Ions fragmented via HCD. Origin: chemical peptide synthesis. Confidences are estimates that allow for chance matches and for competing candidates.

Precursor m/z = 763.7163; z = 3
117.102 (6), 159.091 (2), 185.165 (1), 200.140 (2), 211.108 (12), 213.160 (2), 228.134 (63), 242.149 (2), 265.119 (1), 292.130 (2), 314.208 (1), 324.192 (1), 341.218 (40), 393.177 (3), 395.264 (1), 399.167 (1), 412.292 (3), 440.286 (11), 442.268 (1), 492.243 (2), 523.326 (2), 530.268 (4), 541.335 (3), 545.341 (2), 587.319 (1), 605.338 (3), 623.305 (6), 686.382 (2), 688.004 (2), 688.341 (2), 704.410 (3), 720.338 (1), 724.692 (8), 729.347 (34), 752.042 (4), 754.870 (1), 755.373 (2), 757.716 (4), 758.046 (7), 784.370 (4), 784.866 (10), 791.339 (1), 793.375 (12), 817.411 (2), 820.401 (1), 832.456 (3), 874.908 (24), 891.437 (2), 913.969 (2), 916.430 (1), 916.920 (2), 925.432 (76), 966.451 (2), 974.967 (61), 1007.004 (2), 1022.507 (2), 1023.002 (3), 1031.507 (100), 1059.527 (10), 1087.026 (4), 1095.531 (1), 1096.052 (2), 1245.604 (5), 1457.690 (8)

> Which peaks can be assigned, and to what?
imm W at 159.091, LV-CO internal at 185.165, a2 at 200.140, b2-NH3 at 211.108, LV internal at 213.160, b2 at 228.134, QL internal at 242.149, TY internal at 265.119, YQ internal at 292.130, LVT internal at 314.208, b3-NH3 at 324.192, b3 at 341.218, TYQ internal at 393.177, PDW internal at 399.167, a4 at 412.292, b4 at 440.286, QLVT internal at 442.268, VTYQ internal at 492.243, b5-H2O at 523.326, y9++ at 530.268, b5 at 541.335, y4 at 545.341, y10++ at 623.305, b6-H2O at 686.382, y17+++ at 688.004, y17+++ isotope at 688.341, y12-H2O++ at 720.338, y12++ at 729.347, p-H2O+++ at 757.716, p-NH3+++ at 758.046, y13-H2O++ at 784.370, y13-NH3++ at 784.866, y13++ at 793.375, y6 at 820.401, b7 at 832.456, y14++ at 874.908, y7 at 891.437, y15-H2O++ at 916.430, y15-NH3++ at 916.920, y15++ at 925.432, y16-NH3++ at 966.451, y16++ at 974.967, y17-H2O++ at 1022.507, y17-NH3++ at 1023.002, y17++ at 1031.507, y9 at 1059.527, y18-NH3++ at 1087.026, y18++ at 1095.531, y10 at 1245.604, y12 at 1457.690

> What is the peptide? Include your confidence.
VQLVTYQPDWPAAC[Carbamidomethyl]DLREK
Reliability: near certain, 99%